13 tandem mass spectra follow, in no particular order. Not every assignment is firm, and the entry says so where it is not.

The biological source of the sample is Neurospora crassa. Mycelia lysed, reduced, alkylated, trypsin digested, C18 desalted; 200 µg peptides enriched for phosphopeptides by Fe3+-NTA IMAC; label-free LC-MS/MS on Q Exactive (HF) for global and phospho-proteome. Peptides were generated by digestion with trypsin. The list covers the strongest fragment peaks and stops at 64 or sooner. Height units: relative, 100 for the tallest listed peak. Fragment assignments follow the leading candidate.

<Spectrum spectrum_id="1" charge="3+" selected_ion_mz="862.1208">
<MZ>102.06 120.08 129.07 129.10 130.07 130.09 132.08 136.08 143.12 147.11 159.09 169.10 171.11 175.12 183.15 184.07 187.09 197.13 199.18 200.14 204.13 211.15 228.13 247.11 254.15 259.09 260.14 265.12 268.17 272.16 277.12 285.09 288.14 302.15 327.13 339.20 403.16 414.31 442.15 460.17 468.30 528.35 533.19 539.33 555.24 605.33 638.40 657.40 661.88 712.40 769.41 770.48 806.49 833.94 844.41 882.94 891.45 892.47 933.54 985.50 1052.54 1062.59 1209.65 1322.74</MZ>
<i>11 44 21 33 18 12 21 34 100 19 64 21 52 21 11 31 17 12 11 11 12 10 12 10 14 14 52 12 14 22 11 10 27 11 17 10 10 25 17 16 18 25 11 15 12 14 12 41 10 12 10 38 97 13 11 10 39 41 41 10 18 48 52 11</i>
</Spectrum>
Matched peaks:
- y1, 175.12
- y4, 468.30
- y5, 539.33
- y6, 638.40
- y8, 806.49
- immonium F, 120.08
- immonium W, 159.09
Putative peptide: NDKTGLWDFSNLSDALPAVAPVPR via the M+1 peak
Estimated confidence: uncertain, 45%
Runners-up: N[+0.9840]DKTGLWDFSNLSDALPAVAPVPR [outside chance, 10%]; NDKTGLWDFSN[+0.9840]LSDALPAVAPVPR [outside chance, 5%]; something else [uncertain, 40%]

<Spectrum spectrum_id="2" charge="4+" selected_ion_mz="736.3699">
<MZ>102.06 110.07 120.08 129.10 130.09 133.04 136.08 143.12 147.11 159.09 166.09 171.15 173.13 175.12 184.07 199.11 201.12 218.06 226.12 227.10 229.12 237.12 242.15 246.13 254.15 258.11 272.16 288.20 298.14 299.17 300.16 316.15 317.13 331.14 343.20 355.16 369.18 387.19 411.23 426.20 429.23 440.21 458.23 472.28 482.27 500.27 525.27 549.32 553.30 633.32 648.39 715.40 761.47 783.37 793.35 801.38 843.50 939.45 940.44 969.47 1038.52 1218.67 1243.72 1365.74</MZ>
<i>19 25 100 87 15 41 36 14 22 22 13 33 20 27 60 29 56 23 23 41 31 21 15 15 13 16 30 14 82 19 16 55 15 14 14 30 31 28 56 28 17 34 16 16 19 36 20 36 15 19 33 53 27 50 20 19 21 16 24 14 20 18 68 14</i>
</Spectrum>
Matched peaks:
- y1, 147.11
- y6, 715.40
- y7, 843.50
- y10, 1218.67
- y11, 1365.74
- b3, 300.16
- b4, 387.19
- b7, 801.38
- y1-H2O, 129.10
- y1-NH3, 130.09
- y4-H2O, 472.28
- b4-H2O, 369.18
- b7-H2O, 783.37
- b9-H2O, 969.47
- a1, 102.06
- a3, 272.16
- int(EVS-H2O), 298.14
- int(EVS), 316.15
- int(GC[+57.0215]V), 317.13
- int(C[+57.0215]LG), 331.14
- int(QTL), 343.20
- immonium F, 120.08
- immonium C(cam), 133.04
Putative peptide: EGLSREEVSC[+57.0215]LGC[+57.0215]VFFEVKPQTLEK via the M+1 peak
Estimated confidence: probable, 90%
Runners-up: n/a
Explained intensity: 41%
Backbone bonds with an ion: 8 of 24
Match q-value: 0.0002
Residues whose order the peaks leave open: E1-L3, R5-E7, V8-V14, F16-V18, P20-E24

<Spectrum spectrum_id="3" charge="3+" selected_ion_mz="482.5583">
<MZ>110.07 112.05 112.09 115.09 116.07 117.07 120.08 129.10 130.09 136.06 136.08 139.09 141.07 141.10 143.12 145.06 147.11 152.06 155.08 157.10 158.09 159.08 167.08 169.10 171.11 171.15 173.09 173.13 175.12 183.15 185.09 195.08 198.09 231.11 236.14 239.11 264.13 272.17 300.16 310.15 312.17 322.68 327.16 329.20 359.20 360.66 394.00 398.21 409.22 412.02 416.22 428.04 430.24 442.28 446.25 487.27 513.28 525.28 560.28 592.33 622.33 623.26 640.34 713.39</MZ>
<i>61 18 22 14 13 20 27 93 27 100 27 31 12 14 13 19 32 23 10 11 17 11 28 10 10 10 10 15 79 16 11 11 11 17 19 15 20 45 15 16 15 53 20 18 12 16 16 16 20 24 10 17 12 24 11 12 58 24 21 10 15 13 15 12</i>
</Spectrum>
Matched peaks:
- y1, 175.12
- y3, 329.20
- y4, 416.22
- y5, 513.28
- y7, 713.39
- b2, 145.06
- y1-NH3, 158.09
- y3-NH3, 312.17
- y4-H2O, 398.21
- a2, 117.07
- immonium H, 110.07
- immonium R-NH3, 112.09
Putative peptide: SGSS[+79.9663]PVHSIPSPGR via the M+1 peak
Estimated confidence: uncertain, 55%
Runners-up: SGS[+79.9663]SPVHSIPSPGR via the M+1 peak [outside chance, 15%]; something else [outside chance, 30%]

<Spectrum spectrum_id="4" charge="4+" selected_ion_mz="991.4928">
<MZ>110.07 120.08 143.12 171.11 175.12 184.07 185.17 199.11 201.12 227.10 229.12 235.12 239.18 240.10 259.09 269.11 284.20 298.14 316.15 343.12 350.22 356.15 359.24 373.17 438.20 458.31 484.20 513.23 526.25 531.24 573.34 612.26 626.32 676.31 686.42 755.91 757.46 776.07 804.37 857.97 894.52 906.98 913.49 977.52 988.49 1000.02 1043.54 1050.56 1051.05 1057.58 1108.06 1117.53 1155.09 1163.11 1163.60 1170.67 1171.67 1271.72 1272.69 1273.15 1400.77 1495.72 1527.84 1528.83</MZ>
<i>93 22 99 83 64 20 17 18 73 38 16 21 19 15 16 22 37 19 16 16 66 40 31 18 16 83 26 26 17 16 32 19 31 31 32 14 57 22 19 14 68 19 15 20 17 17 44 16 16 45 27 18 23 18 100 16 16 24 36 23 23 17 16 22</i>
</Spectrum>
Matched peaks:
- y1, 175.12
- y15++, 906.98
- y16++, 1000.02
- y17++, 1043.54
- y18++, 1108.06
- b3, 350.22
- a2, 185.17
- immonium H, 110.07
- immonium F, 120.08
Putative peptide: VLHMSGLPHDTTQSELESWFTQYGGRPIAFWTLR via the M+2 peak
Estimated confidence: uncertain, 50%
Runners-up: VLHMSGLPHDTTQ[+0.9840]SELESWFTQYGGRPIAFWTLR via the M+1 peak [outside chance, 10%]; something else [uncertain, 40%]

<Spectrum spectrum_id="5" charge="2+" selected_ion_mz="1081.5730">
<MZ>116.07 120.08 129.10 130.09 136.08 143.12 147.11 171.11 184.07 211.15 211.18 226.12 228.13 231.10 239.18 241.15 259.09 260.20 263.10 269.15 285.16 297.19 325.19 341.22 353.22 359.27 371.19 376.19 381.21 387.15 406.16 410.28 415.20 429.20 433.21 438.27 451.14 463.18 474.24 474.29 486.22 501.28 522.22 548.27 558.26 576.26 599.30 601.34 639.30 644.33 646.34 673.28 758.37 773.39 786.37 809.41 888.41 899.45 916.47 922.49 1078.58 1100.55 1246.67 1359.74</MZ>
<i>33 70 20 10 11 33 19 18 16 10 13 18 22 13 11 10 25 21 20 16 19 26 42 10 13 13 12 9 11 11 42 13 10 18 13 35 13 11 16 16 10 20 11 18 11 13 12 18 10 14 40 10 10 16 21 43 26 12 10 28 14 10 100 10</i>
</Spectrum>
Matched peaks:
- y1, 147.11
- y2, 260.20
- y3, 359.27
- y4, 474.29
- y6, 646.34
- y7, 809.41
- y8, 922.49
- y10, 1078.58
- y12, 1246.67
- y13, 1359.74
- b2, 171.11
- b4, 433.21
- b5, 576.26
- b8, 916.47
- y1-H2O, 129.10
- y1-NH3, 130.09
- b4-H2O, 415.20
- b5-H2O, 558.26
- b7-NH3, 786.37
- b8-NH3, 899.45
- a2, 143.12
- a5, 548.27
- int(LP), 211.15
- int(PAG), 226.12
- int(LN), 228.13
- int(DE[+14.0157]-CO), 231.10
- int(DE[+14.0157]), 259.09
- int(FD), 263.10
- int(NLP), 325.19
- int(LNL), 341.22
- int(E[+14.0157]LN), 371.19
- int(IFD), 376.19
- int(GDDV), 387.15
- int(FDE[+14.0157]), 406.16
- int(LNLP), 438.27
- int(YGDD), 451.14
- int(DE[+14.0157]LN), 486.22
- immonium F, 120.08
- immonium Y, 136.08
Putative peptide: GIFDE[+14.0157]LNLPAGVLYGDDVLK
Estimated confidence: probable, 90%
Runners-up: n/a
Precursor error: +0.4 ppm
Explained intensity: 69%
Backbone bonds with an ion: 13 of 19
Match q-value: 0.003
Residues whose order the peaks leave open: G1-I2, F3-D4, L6-N7, P9-A10, G11-V12, G15-D16

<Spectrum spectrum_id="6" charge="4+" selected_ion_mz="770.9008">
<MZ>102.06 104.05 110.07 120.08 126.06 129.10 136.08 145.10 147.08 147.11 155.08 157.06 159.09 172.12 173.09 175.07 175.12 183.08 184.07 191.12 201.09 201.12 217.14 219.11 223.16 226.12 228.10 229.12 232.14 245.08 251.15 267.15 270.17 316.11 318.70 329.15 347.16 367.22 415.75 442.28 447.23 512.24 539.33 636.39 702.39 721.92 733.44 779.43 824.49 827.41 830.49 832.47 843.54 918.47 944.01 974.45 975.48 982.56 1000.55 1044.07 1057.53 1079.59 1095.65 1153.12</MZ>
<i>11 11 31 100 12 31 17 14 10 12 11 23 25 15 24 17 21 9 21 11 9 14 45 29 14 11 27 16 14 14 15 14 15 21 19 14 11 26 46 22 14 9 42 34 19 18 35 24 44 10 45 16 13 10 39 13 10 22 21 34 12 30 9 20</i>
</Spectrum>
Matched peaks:
- y1, 175.12
- y4, 442.28
- y5, 539.33
- y5++, 270.17
- y6, 636.39
- y6++, 318.70
- y7, 733.44
- y7++, 367.22
- y8, 830.49
- y8++, 415.75
- y14++, 721.92
- y15++, 779.43
- y18++, 944.01
- y19++, 1000.55
- y20++, 1044.07
- y21++, 1079.59
- y22++, 1153.12
- b2, 175.07
- b4, 347.16
- b2-H2O, 157.06
- b3-H2O, 228.10
- b4-H2O, 329.15
- a2, 147.08
- int(AT-CO), 145.10
- int(AT-H2O), 155.08
- int(AT), 173.09
- int(AE-H2O), 183.08
- int(FA-CO), 191.12
- int(AE), 201.09
- int(SI), 201.12
- int(FA), 219.11
- int(DL), 229.12
- int(ED), 245.08
- int(AED), 316.11
- int(DLFA), 447.23
- immonium E, 102.06
- immonium F, 120.08
Putative peptide: SSATAEDLFASITLDDRPSGSKPPPPPVAR via the M+1 peak
Estimated confidence: secure, 99%
Runners-up: n/a
Explained intensity: 65%
Backbone bonds with an ion: 15 of 29
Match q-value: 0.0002
Residues whose order the peaks leave open: A3-T4, A5-L8, T13-D15, R17-K22, P27-A29

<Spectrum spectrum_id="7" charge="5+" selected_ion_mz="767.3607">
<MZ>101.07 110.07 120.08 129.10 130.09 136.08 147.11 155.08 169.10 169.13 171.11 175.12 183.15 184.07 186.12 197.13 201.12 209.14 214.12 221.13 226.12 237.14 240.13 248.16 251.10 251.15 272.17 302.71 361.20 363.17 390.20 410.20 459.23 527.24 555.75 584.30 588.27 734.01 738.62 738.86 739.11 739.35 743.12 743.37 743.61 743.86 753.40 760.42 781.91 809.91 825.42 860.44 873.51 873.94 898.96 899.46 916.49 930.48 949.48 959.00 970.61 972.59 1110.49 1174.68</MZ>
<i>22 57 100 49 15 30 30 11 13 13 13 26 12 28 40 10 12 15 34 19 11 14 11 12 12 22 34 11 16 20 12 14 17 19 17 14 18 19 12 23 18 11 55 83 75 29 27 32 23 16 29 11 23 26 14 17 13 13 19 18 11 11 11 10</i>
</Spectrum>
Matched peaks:
- y1, 147.11
- y11++, 584.30
- y15++, 753.40
- y16++, 781.91
- y17++, 825.42
- y18++, 898.96
- y19++, 949.48
- y1-H2O, 129.10
- y1-NH3, 130.09
- y4-H2O, 390.20
- int(PGA), 226.12
- int(FGR), 361.20
- immonium H, 110.07
- immonium F, 120.08
- y18++ M+1, 899.46
Putative peptide: SSS[+79.9663]FDFGRPGSSASSGALGVTFSGPGALPRPNHASSSSK via the M+1 peak
Estimated confidence: outside chance, 10%
Runners-up: SSSFDFGRPGS[+79.9663]SASSGALGVTFSGPGALPRPNHASSSSK via the M+1 peak [outside chance, 10%]; SS[+79.9663]SFDFGRPGSSASSGALGVTFSGPGALPRPNHASSSSK via the M+1 peak [outside chance, 10%]; SSSFDFGRPGSS[+79.9663]ASSGALGVTFSGPGALPRPNHASSSSK via the M+1 peak [outside chance, 10%]; something else [uncertain, 60%]

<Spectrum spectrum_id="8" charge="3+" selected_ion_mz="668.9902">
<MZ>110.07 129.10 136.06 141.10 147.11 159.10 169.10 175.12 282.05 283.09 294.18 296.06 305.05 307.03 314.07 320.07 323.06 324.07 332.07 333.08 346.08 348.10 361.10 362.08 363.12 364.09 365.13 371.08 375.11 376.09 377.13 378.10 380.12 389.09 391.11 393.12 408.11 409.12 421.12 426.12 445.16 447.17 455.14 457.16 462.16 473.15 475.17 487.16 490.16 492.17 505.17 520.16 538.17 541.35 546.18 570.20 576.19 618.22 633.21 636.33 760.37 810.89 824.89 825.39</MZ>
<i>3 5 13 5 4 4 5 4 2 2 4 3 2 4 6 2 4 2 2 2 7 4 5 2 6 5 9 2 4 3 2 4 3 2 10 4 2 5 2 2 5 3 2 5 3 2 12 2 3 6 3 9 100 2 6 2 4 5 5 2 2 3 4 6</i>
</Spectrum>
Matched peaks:
- y1, 147.11
- y2, 294.18
- y18++, 825.39
- b2, 169.10
- y1-H2O, 129.10
- a2, 141.10
Putative peptide: APVSPASDGGSSSRPGAGGDFK via the M+1 peak
Estimated confidence: uncertain, 45%
Runners-up: something else [uncertain, 55%]

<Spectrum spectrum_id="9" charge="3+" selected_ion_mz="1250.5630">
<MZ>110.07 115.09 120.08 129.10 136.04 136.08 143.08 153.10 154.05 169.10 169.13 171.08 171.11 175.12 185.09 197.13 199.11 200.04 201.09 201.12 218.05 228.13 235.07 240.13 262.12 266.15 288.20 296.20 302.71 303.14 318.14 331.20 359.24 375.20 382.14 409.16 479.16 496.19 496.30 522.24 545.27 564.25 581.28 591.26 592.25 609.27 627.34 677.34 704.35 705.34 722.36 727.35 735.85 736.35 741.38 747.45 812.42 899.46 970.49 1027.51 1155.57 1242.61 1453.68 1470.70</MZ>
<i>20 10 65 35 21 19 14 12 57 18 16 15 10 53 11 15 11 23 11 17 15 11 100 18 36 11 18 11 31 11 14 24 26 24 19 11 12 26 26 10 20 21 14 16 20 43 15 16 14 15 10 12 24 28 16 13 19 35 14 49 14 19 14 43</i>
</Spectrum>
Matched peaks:
- y1, 175.12
- y2, 288.20
- y3, 359.24
- y4, 496.30
- y5, 627.34
- y6, 741.38
- y7, 812.42
- y8, 899.46
- y9, 970.49
- y10, 1027.51
- y11, 1155.57
- y12, 1242.61
- y14, 1470.70
- y14++, 735.85
- b2, 235.07
- b3, 382.14
- b4, 496.19
- b5, 609.27
- b6, 722.36
- y14-NH3, 1453.68
- y14-NH3++, 727.35
- b2-CH4SO, 171.08
- b4-NH3, 479.16
- b5-CH4SO, 545.27
- b5-H2O, 591.26
- b5-NH3, 592.25
- b6-H2O, 704.35
- b6-NH3, 705.34
- int(PV-CO), 169.13
- int(TP-CO), 171.11
- int(PV), 197.13
- int(TP), 199.11
- int(VT), 201.12
- int(NL), 228.13
- int(FN), 262.12
- int(FNL), 375.20
- int(M[+15.9949]FN), 409.16
- immonium H, 110.07
- immonium F, 120.08
- y14++ M+1, 736.35
Putative peptide: SM[+15.9949]FNLLC[+57.0215]VSETAQS[+79.9663]PVTGASTPMSQGASANMHALR via the M+2 peak
Estimated confidence: uncertain, 45%
Runners-up: SM[+15.9949]FNLLC[+57.0215]VSETAQSPVTGAST[+79.9663]PMSQGASANMHALR via the M+2 peak [outside chance, 15%]; SM[+15.9949]FNLLC[+57.0215]VS[+79.9663]ETAQSPVTGASTPMSQGASANMHALR via the M+2 peak [outside chance, 10%]; SM[+15.9949]FNLLC[+57.0215]VSETAQSPVTGAS[+79.9663]TPMSQGASANMHALR via the M+2 peak [outside chance, 10%]; something else [outside chance, 20%]

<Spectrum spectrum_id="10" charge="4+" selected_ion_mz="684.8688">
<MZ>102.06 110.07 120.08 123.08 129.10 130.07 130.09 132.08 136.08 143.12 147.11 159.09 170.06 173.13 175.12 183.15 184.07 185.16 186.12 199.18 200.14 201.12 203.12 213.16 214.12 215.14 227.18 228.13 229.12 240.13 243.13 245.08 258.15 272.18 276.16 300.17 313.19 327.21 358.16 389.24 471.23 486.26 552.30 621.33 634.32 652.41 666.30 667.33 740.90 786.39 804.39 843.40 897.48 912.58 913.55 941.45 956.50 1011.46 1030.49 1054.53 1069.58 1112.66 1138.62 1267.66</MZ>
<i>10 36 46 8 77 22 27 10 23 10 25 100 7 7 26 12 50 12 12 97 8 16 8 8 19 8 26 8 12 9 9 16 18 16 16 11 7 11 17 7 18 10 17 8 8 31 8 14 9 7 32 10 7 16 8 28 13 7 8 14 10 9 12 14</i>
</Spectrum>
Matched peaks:
- y1, 147.11
- y2, 276.16
- y3, 389.24
- y4, 552.30
- y5, 667.33
- y6, 804.39
- y7, 941.45
- y7++, 471.23
- y8, 1054.53
- y10, 1267.66
- y10++, 634.32
- b2, 227.18
- b8, 956.50
- b9, 1069.58
- y1-H2O, 129.10
- y1-NH3, 130.09
- y2-H2O, 258.15
- y2-NH3++, 130.07
- y6-H2O, 786.39
- a2, 199.18
- int(LV-CO), 185.16
- int(VN-CO), 186.12
- int(DL-CO), 201.12
- int(LV), 213.16
- int(VN), 214.12
- int(LE-CO), 215.14
- int(DL), 229.12
- int(LE), 243.13
- int(ED), 245.08
- int(LW-CO), 272.18
- int(LW), 300.17
- int(VNV), 313.19
- int(LVN), 327.21
- int(LED), 358.16
- int(EDLK), 486.26
- immonium E, 102.06
- immonium H, 110.07
- immonium Y, 136.08
- immonium W, 159.09
Putative peptide: LLEDLKEDLWLVNVIHHDYLEK via the M+2 peak
Estimated confidence: secure, 98%
Runners-up: n/a
Explained intensity: 71%
Backbone bonds with an ion: 12 of 21
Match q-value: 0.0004
Residues whose order the peaks leave open: E3-D8, W10-V12, N13-V14

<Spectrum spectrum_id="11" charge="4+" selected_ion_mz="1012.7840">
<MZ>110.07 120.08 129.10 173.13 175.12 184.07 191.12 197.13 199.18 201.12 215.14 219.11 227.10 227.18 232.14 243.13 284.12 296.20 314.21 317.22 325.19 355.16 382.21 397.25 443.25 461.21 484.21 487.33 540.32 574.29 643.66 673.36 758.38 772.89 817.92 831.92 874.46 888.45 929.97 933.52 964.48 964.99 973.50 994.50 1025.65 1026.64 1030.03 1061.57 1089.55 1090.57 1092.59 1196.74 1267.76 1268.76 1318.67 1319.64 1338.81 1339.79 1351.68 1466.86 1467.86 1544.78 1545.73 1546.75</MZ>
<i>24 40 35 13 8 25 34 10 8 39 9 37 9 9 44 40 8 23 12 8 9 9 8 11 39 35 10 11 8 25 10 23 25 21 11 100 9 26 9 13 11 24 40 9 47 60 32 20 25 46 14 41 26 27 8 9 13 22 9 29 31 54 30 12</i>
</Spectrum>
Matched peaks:
- y1, 175.12
- y2, 232.14
- y5, 461.21
- y6, 574.29
- y7, 673.36
- y9, 933.52
- y11, 1061.57
- y14, 1318.67
- y16, 1544.78
- y16++, 772.89
- b13++, 758.38
- b14++, 831.92
- b15++, 888.45
- b16-H2O++, 929.97
- b17-H2O++, 973.50
- b18-H2O++, 1030.03
- int(PEG), 284.12
- int(SIL-H2O), 296.20
- int(SIL), 314.21
- int(PEGA), 355.16
- int(PEGAE), 484.21
- immonium H, 110.07
- immonium F, 120.08
Putative peptide: KVTVFQQPHYSEAFITSILLSIPEGAEGAFLVIGGDGR via the M+1 peak
Estimated confidence: probable, 90%
Runners-up: n/a
Explained intensity: 41%
Backbone bonds with an ion: 12 of 37
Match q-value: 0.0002
Residues whose order the peaks leave open: K1-A13, T16-I22, P23-E24, G25-E27, G28-A29, F30-L31, G34-D36

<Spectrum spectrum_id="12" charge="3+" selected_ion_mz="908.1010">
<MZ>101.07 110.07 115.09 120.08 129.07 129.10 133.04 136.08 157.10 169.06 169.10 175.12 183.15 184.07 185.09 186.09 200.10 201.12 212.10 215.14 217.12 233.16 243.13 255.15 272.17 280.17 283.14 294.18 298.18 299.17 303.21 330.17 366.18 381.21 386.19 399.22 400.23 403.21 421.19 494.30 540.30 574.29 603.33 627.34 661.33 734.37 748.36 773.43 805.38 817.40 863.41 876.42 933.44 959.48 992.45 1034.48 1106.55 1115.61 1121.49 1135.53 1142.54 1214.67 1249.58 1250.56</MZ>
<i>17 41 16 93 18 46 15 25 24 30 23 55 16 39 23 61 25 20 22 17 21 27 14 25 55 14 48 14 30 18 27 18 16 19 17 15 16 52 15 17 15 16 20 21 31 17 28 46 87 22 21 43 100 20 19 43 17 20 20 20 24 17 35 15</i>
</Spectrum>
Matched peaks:
- y1, 175.12
- y2, 272.17
- y3, 400.23
- y5, 574.29
- y6, 661.33
- y7, 748.36
- y8, 805.38
- y9, 876.42
- y10, 933.44
- y11, 1034.48
- y12, 1135.53
- y13, 1249.58
- b2, 185.09
- b3, 298.18
- b4, 399.22
- b6, 627.34
- y2-NH3, 255.15
- b3-H2O, 280.17
- b4-H2O, 381.21
- b5-H2O, 494.30
- a2, 157.10
- int(GA), 129.07
- int(PA), 169.10
- int(AN), 186.09
- int(NP), 212.10
- int(IT), 215.14
- int(NPA), 283.14
- int(PITLD), 540.30
- immonium Q, 101.07
- immonium F, 120.08
Putative peptide: SPITLDLTSDFNPANTTGAGSSSSQPR via the M+1 peak
Estimated confidence: favoured, 65%
Runners-up: SPITLDLTSDFN[+0.9840]PANTTGAGSSSSQPR [outside chance, 20%]; SPITLDLTSDFNPAN[+0.9840]TTGAGSSSSQPR [outside chance, 15%]

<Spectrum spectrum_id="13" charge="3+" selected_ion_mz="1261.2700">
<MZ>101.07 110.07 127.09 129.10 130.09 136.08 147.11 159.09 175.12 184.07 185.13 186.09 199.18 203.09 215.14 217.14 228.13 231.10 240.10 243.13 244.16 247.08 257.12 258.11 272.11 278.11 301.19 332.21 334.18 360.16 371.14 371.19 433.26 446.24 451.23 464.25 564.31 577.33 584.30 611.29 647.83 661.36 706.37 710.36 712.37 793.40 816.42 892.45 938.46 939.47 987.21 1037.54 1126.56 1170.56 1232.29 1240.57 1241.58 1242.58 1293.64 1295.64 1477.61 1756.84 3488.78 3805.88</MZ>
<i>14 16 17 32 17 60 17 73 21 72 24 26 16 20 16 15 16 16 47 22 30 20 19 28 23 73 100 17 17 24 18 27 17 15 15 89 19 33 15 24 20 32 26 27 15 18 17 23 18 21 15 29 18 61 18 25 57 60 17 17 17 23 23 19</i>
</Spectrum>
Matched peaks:
- y1, 147.11
- y2, 244.16
- y3, 301.19
- y4, 464.25
- y5, 577.33
- y6, 706.37
- y10, 1170.56
- b2, 278.11
- b5, 611.29
- b6, 710.36
- b8, 938.46
- b9, 1037.54
- b12, 1293.64
- y1-H2O, 129.10
- y1-NH3, 130.09
- y4-H2O, 446.24
- int(GQA), 257.12
- int(PVH), 334.18
- int(LEQ), 371.19
- int(PVHV), 433.26
- int(PVHVID), 661.36
- immonium Q, 101.07
- immonium H, 110.07
- immonium Y, 136.08
- immonium W, 159.09
Putative peptide: YNPVHVIDVGQALEQMLWDDNTASETFELYGPK via the M+2 peak
Estimated confidence: favoured, 75%
Runners-up: YNPVHVIDVGQALEQMLWDDN[+0.9840]TASETFELYGPK via the M+1 peak [outside chance, 10%]; something else [outside chance, 15%]